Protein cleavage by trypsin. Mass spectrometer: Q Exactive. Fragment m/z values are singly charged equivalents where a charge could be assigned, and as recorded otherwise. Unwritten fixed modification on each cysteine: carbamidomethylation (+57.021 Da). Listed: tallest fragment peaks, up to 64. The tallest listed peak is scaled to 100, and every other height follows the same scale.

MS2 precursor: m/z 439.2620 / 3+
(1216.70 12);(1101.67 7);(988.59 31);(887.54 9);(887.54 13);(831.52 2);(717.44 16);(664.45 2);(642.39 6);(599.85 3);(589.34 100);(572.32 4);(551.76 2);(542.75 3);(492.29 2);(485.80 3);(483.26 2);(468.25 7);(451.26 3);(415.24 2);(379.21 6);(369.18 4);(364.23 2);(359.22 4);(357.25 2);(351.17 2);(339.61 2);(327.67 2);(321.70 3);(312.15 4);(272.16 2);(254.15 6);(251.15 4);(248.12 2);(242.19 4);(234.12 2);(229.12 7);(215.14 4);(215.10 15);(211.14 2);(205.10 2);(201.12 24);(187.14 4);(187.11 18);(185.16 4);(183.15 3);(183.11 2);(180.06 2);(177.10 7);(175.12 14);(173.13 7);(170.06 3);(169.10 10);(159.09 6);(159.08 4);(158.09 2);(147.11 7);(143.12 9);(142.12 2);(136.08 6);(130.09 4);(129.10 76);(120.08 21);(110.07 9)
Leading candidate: VDLTGLKPLGFR
Probability correct: 99%
Modifications: none
Chemical formula: C61H102N16O16
Monoisotopic mass: 1314.7660 Da
Mass error: -1.4 ppm
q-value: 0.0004
Order not shown by the fragments: G5-L6, G10-F11
What each peak is:
m/z 120.08: imm F
m/z 158.09: y1-NH3+
m/z 159.08: int. TG
m/z 175.12: y1+
m/z 177.10: int. GF-CO
m/z 183.15: int. PL-CO
m/z 187.11: a2+
m/z 187.14: int. LT-CO
m/z 201.12: int. DL-CO
m/z 205.10: int. GF
m/z 211.14: int. PL
m/z 215.10: b2+
m/z 215.14: int. LT
m/z 229.12: int. DL
m/z 242.19: int. LK
m/z 254.15: int. LTG-H2O
m/z 272.16: int. LTG
m/z 359.22: y6++
m/z 379.21: y3+
m/z 485.80: y9-H2O++
m/z 492.29: y4+
m/z 572.32: y5-NH3+
m/z 589.34: y5+
m/z 599.85: y11-H2O++
m/z 717.44: y6+
m/z 887.54: y8+
m/z 988.59: y9+
m/z 1101.67: y10+
m/z 1216.70: y11+